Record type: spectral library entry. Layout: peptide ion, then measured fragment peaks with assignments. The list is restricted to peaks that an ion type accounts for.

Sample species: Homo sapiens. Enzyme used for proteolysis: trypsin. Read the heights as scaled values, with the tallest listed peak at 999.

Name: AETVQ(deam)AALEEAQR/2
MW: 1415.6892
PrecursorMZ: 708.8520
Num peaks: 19
173.092 137 a_2+
173.129 137 int TV-CO
175.119 159 y_1+
201.087 269 b_2+
201.124 133 int TV
229.119 93 int VQ(deam)
284.124 231 b_3-H2O+
302.136 227 b_3+
374.213 100 y_3+
383.194 120 b_4-H2O+
503.256 123 y_4+
632.299 226 y_5+
745.386 362 y_6+
816.422 657 y_7+
887.456 803 y_8+
998.491 162 y_9-H2O+
1016.501 999 y_9+
1115.572 273 y_10+
1216.618 209 y_11+
ID confidence: firm